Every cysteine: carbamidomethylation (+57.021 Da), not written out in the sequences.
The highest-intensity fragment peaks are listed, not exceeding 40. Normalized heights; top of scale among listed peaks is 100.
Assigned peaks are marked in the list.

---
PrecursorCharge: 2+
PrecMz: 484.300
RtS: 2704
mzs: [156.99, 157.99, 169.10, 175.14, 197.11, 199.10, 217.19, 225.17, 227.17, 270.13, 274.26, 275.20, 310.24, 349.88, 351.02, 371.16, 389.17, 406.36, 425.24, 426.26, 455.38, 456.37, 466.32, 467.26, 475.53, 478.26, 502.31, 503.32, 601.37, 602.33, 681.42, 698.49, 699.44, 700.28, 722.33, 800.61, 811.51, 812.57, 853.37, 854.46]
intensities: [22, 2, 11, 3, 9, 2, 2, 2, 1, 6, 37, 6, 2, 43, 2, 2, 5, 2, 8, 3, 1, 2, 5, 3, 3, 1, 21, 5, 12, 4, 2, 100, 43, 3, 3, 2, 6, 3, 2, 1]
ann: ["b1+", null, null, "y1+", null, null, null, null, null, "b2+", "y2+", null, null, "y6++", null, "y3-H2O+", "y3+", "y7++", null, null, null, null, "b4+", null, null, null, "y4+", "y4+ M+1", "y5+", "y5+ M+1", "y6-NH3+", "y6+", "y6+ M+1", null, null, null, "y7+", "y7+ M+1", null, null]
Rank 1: [Carbamyl]-IIPVLDVR [85%]
Mods: carbamylation on the N-terminus
Monoisotopic mass: 966.5862 Da
Matched intensity: 82%
Backbone bonds with an ion: 7 of 7
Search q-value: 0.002
Order taken from the database: none

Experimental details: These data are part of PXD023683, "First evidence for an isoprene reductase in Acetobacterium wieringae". Experimental condition: organism: enrichment culture (Acetobacterium wieringae and Comamonas sp.); material: cells; medium: H2/bicarbonate minimal medium; treatment: isoprene; time: 10 days. Proteolytic enzyme: trypsin. Acquisition details: instrument Orbitrap Fusion Lumos, fragmentation HCD. The fragment scans are low resolution (about ±0.5 m/z).